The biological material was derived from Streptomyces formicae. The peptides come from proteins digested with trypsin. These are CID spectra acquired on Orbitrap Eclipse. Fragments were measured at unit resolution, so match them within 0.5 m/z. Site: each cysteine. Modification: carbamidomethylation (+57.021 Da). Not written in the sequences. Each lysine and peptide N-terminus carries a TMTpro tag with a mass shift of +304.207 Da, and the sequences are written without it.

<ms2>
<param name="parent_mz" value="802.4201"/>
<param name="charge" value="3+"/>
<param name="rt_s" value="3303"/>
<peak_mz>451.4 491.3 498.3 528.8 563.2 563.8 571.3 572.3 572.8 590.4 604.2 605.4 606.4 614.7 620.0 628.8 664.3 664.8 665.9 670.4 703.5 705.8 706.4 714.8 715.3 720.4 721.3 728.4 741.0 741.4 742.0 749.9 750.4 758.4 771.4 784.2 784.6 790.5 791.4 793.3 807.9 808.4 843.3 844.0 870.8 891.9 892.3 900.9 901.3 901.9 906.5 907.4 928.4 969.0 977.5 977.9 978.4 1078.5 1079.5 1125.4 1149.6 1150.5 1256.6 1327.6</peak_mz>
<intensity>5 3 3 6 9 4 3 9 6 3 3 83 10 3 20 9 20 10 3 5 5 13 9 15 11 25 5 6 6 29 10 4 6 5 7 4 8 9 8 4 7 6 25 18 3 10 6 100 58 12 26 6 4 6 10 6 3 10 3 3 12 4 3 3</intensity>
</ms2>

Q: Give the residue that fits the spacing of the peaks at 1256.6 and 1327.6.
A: Peak-to-peak difference 71.0; matches alanine (A), residue mass 71.0.

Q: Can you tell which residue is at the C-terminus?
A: Lysine (K).

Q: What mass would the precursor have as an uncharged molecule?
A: 2404.238 Da, where the mass equals 3 times (m/z − 1.00728).

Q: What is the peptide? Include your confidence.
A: VADHAEESIATADADPGK - 0.99

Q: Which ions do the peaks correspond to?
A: 451.4 is y1; 605.4 is y3; 720.4 is y4; 906.5 is y6; 977.5 is y7; 1078.5 is y8; 1149.6 is y9; 590.4 is b3; 528.8 is b7++; 1256.6 is b9; 628.8 is b9++; 1327.6 is b10; 664.3 is b10++; 714.8 is b11++; 750.4 is b12++; 807.9 is b13++; 843.3 is b14++; 900.9 is b15++; 977.9 is b17++; 491.3 is y2-NH3; 620.0 is b9-H2O++; 705.8 is b11-H2O++; 741.4 is b12-H2O++; 891.9 is b15-H2O++; 969.0 is b17-H2O++; 572.3 is b3-H2O or b8++; 606.4 is y3 isotope; 721.3 is y4 isotope; 907.4 is y6 isotope; 1079.5 is y8 isotope; 1150.5 is y9 isotope

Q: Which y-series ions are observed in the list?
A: y1, y3, y4, y6, y7, y8 and y9.

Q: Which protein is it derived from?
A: Transcriptional regulator, TetR family (KY5_3417c, A0A291QAD7), residues 78 to 95.